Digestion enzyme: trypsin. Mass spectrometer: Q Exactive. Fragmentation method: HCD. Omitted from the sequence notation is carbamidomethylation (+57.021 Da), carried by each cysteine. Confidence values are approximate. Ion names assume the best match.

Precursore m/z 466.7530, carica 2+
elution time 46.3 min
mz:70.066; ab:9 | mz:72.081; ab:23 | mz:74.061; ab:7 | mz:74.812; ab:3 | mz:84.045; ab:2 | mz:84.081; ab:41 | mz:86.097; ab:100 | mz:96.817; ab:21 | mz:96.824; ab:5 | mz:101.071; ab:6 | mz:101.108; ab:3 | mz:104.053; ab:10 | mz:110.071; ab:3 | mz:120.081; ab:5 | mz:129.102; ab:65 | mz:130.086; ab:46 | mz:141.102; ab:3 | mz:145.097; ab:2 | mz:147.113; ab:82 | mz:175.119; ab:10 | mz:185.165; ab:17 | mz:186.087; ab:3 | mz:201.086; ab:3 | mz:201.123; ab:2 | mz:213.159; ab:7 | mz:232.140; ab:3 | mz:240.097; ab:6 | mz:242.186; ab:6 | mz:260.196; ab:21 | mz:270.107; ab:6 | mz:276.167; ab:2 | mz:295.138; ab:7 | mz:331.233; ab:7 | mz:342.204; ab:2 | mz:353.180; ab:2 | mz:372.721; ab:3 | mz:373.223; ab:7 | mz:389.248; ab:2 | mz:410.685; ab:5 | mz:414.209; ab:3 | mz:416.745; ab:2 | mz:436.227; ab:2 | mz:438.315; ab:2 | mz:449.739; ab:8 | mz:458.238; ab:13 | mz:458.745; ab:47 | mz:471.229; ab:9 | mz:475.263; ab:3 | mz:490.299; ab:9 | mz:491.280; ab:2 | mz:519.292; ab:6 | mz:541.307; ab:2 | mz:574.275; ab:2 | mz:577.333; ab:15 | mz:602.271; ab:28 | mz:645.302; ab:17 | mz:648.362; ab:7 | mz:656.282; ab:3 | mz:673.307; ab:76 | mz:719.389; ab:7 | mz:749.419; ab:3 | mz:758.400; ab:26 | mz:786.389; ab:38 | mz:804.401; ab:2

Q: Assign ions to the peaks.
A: y1 at 147.113, y2 at 260.196, y3 at 331.233, y5 at 519.292, b3 at 414.209, b4 at 471.229, b5 at 602.271, b6 at 673.307, b7 at 786.389, y1-18 at 129.102, y1-17 at 130.086, y2-18 at 242.186, b6-17 at 656.282, a5 at 574.275, a7 at 758.400, precursor-17^2 at 458.238, Imm-E-18 at 84.045, Imm-K-17 at 84.081, Imm-L/I at 86.097, Imm-Q at 101.071, Imm-K at 101.108, Imm-M at 104.053

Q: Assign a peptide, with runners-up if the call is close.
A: RQEGMALK
Conf.: very strong, 99%
Probable second peptide in the scan: QGTASTLTR (2+, m/z 467.75): y1 at 175.119, b2 at 186.087, y2 at 276.167, y3 at 389.248, y4 at 490.299, y5 at 577.333, y6 at 648.362